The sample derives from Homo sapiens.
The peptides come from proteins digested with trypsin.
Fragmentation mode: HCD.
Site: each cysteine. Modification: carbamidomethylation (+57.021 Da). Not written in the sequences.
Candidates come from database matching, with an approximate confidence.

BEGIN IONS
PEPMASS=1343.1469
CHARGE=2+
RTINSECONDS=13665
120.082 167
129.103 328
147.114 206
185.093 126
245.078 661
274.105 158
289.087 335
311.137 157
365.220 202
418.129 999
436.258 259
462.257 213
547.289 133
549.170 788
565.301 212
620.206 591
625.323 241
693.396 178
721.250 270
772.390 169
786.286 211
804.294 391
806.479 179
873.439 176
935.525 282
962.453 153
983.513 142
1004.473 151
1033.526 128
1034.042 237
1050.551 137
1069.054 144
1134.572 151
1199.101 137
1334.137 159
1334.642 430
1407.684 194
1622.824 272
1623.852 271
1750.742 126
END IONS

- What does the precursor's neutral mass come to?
  By the relation M = (m/z − 1.00728) × 2, M is 2684.279 Da.

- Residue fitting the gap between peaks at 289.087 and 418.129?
  The spacing of 129.042 matches glutamate (E), whose residue mass is 129.043.

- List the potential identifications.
  (+42.01)-MDEMATTQISKDELDELKEAFAK
How sure: 0.99

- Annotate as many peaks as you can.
  immonium F = 120.082; y1-H2O = 129.103; y1 = 147.114; int DE = 245.078; b2 = 289.087; y3 = 365.220; b3 = 418.129; y4 = 436.258; y5-H2O = 547.289; b4 = 549.170; y5 = 565.301; b5 = 620.206; y6 = 693.396; b6 = 721.250; b7-H2O = 804.294; y7 = 806.479; y8 = 935.525; y18++ = 1033.526; y9 = 1050.551; y19++ = 1069.054; y20++ = 1134.572; y21++ = 1199.101; precursor-H2O++ = 1334.137; precursor-NH3++ = 1334.642; y12 = 1407.684; y14 = 1622.824; b15 = 1750.742

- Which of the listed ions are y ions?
  y1, y3, y4, y5, y6, y7, y8, y9, y12, y14, y18, y19, y20 and y21.

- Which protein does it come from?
  Plastin-3 (PLS3, P13797), residues 1 to 23.

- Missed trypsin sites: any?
  Number missed: 2, directly after K11 and K18.

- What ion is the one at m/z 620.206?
  m/z 620.206 represents b5, namely the first 5 residues (MDEMA), charge 1+.